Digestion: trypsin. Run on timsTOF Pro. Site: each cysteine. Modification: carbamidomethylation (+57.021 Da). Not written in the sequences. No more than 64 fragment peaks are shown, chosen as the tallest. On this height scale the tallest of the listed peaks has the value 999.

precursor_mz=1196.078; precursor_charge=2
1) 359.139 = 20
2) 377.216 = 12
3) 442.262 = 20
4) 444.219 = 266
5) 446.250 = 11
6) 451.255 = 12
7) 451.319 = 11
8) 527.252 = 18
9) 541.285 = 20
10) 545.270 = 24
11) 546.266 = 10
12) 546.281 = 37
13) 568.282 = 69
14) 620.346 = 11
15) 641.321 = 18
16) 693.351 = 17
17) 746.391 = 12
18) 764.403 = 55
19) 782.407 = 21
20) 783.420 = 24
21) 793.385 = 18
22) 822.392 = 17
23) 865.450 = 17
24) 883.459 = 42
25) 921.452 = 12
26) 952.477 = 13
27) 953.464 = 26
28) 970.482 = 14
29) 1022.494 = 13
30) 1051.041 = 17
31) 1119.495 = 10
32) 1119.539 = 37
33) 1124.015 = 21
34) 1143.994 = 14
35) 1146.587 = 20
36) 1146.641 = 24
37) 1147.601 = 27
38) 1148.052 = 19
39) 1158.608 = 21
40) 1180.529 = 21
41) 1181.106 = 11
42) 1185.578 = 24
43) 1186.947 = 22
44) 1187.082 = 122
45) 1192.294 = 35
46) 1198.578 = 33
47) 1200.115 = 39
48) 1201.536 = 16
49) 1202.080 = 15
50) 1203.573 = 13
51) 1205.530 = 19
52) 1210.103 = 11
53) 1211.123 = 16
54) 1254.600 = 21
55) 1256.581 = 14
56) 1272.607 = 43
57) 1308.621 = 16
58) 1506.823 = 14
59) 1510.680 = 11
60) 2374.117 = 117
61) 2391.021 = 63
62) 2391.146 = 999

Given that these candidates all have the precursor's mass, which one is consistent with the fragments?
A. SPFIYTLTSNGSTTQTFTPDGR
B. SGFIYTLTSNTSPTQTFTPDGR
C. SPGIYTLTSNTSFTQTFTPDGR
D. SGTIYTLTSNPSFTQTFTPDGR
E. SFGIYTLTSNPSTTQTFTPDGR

Best fit: B
Number of matched b and y ions: 5 for A, 12 for B, 6 for C, 6 for D and 9 for E.

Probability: 99%
Assignments:
* 444.219 = y4
* 527.252 = y5-H2O
* 545.270 = y5
* 568.282 = b5
* 764.403 = b7-H2O
* 782.407 = b7
* 793.385 = y7
* 865.450 = b8-H2O
* 883.459 = b8
* 921.452 = y8
* 952.477 = b9-H2O
* 970.482 = b9
* 1022.494 = y9
* 1119.539 = y10
* 1185.578 = b11
* 1187.082 = prec-H2O^2
* 1254.600 = b12-H2O
* 1272.607 = b12
* 2391.146 = prec